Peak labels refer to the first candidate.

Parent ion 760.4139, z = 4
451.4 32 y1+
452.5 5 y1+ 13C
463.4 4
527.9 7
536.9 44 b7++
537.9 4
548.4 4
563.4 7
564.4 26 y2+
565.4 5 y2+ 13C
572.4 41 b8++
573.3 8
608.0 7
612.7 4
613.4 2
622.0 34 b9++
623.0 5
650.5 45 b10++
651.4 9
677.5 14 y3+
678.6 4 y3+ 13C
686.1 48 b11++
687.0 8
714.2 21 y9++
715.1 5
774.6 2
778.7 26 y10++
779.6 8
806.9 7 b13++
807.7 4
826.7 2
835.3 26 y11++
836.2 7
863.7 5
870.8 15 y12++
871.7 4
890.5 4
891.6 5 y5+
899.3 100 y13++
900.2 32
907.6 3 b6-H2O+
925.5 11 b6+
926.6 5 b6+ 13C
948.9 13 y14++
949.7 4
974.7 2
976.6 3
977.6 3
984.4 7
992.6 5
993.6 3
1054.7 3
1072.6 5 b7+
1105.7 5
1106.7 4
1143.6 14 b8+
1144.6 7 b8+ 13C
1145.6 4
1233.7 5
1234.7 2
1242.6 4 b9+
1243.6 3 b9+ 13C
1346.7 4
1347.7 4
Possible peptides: {"[iTRAQ8plex]-TADGEFM[Oxidation]AVGAIEPQFYTLLLK[iTRAQ8plex]": 0.99}
Modifications: an iTRAQ 8-plex tag on the N-terminus, oxidation on M7 and an iTRAQ 8-plex tag on K22
Theoretical neutral mass: 3037.6296 Da
Explained intensity: 74%
Bonds covered: 12 of 21
Protein: Alpha-methylacyl-CoA racemase (Amacr, P70473)
Position in protein: 225-246
Measured neutral mass: 3037.626 Da
Order not fixed by the main ion series: T1-F6, P14-Y17, T18-L19

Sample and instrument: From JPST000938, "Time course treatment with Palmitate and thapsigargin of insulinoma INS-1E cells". Sample source (organism): Rattus rattus. Sample conditions: material: INS-1E insulinoma cells; strain: INS-1E. Digestion of the proteins employed trypsin. Fragment spectra were generated by CID and measured on LTQ Orbitrap Velos. Fragment m/z values are accurate only to about 0.5.